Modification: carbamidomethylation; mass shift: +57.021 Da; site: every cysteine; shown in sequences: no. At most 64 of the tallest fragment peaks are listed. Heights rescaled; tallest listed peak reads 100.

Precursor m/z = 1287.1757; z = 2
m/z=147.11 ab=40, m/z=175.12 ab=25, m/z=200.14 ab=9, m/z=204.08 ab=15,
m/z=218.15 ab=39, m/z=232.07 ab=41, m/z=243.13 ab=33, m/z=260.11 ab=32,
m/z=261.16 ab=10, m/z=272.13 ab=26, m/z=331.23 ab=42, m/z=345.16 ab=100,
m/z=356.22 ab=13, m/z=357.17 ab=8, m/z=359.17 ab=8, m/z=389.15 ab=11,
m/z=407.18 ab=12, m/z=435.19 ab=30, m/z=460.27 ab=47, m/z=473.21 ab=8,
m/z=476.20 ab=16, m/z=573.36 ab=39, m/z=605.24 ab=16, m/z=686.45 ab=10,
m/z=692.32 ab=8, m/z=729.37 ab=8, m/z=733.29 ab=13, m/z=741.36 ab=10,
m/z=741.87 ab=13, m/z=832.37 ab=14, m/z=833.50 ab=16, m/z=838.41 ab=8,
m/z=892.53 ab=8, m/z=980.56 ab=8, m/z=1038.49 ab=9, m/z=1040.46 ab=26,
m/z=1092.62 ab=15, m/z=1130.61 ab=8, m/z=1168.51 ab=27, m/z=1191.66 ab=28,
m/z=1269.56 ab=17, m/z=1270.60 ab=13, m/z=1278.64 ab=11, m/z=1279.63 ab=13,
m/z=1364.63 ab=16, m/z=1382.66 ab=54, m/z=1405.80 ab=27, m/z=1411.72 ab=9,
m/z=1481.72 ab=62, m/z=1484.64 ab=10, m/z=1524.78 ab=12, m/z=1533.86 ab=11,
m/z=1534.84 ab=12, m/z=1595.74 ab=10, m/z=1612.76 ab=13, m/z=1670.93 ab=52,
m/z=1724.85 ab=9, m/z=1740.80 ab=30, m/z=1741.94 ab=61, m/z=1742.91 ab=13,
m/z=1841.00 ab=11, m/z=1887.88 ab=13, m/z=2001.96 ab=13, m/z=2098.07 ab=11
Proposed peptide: CALMEQVAHQTIVMQFILELAK (confidence 0.99)
Mods: only the fixed ones
Chemical formula: C114H189N29O32S3
Backbone bonds with an ion: 20 of 21
Source protein: Hsp90 co-chaperone Cdc37 (CDC37, Q16543)
Organism: Homo sapiens
Order not fixed by the main ion series: C1-A2
Peak annotations: y1+ (147.11), y2-H2O+ (200.14), a2+ (204.08), y2+ (218.15), b2+ (232.07), internal LE (243.13), internal MQ (260.11), internal FI (261.16), y3+ (331.23), b3+ (345.16), internal ILE (356.22), internal VMQ (359.17), internal MEQ (389.15), y4+ (460.27), b4+ (476.20), y5+ (573.36), b5+ (605.24), y6+ (686.45), b6+ (733.29), b13++ (741.36), b13++ iso1 (741.87), b7+ (832.37), y7+ (833.50), b9+ (1040.46), y9+ (1092.62), b10+ (1168.51), y10+ (1191.66), b11+ (1269.56), parent-NH3++ (1278.64), b12-H2O+ (1364.63), b12+ (1382.66), y12+ (1405.80), b13+ (1481.72), y13+ (1533.86), b14-NH3+ (1595.74), b14+ (1612.76), y14+ (1670.93), b15+ (1740.80), y15+ (1741.94), b16+ (1887.88)

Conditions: Material from Homo sapiens was analysed. The sample: material: primary meningeal cells; extract: tryptic digest, total proteome. Digestion enzyme: trypsin. Acquisition was done on Q Exactive HF.